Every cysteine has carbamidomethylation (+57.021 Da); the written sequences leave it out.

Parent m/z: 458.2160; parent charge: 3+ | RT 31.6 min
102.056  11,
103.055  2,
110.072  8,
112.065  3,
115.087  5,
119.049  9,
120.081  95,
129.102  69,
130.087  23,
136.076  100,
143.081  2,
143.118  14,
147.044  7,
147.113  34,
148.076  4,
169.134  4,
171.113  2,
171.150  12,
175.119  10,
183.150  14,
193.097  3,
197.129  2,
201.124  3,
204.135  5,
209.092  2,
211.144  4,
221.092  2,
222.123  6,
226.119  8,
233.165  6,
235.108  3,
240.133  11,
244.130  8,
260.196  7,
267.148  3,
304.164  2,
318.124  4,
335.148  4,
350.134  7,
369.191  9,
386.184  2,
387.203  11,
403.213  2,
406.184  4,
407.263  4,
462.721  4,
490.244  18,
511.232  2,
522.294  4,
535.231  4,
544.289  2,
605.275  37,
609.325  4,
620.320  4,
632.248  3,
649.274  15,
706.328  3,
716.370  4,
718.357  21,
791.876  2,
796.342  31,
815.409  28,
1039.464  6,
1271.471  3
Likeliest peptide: YGIDKFNEACR
Confidence in the match: 0.99
Formula: C59H89N17O19S
Precursor neutral mass: 1371.626 Da
Peaks accounted for: 175.119 = y1 +R, 335.148 = y2 +C, 406.184 = y3 +A, 535.231 = y4 +E, 649.274 = y5 +N, 796.342 = y6 +F, 462.721 = y7(2+) +K, 1039.464 = y8 +D, 221.092 = b2 +YG, 318.124 = y2-NH3, 632.248 = y5-NH3, 511.232 = b9-NH3(2+), 193.097 = a2, 102.056 = E immonium, 120.081 = F immonium, 136.076 = Y immonium
Further peaks fit a co-eluting peptide: VPLDSPMR/2 at m/z 457.74, with 197.129 = b2, 403.213 = y3, 490.244 = y4, 605.275 = y5, 609.325 = b6, 718.357 = y6, 815.409 = y7

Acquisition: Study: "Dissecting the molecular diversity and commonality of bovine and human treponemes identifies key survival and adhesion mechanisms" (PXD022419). Protease: trypsin. Spectra were acquired on Q Exactive.